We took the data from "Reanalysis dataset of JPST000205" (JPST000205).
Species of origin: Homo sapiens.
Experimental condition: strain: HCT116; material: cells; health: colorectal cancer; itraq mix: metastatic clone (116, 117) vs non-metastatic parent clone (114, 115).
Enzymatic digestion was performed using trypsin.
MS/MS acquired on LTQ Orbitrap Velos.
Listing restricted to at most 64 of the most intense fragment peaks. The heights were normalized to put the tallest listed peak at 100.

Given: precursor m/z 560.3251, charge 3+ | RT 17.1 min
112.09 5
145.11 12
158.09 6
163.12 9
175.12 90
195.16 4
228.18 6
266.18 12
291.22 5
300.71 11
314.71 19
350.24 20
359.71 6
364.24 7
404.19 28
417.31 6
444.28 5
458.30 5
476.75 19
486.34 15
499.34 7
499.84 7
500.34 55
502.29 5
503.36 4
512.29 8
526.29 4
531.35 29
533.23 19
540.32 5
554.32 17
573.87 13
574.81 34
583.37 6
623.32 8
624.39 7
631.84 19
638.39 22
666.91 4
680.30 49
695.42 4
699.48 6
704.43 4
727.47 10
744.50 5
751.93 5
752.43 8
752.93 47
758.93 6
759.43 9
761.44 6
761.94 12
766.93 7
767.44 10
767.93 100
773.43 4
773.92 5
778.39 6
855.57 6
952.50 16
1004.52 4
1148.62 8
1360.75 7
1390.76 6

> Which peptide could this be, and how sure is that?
{"(itraq4)-K(itraq4)NPVK(itraq4)FEGGDR": "high, 99%"}

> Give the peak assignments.
112.09: immonium R-NH3
145.11: tag ion
158.09: y1-NH3
175.12: y1
266.18: b2++
314.71: b3++
364.24: b4++
404.19: y4
417.31: b1
476.75: y7++
500.34: b5++
503.36: a2
526.29: y8++
531.35: b2
533.23: y5
554.32: precursor-H2O+++
573.87: b6++
574.81: y9++
583.37: internal NPVK(itraq4)
623.32: y10-NH3++
631.84: y10++
638.39: b7++
666.91: b8++
680.30: y6
695.42: b9++
699.48: a4
727.47: b4
752.93: b10++
952.50: y7
1148.62: y9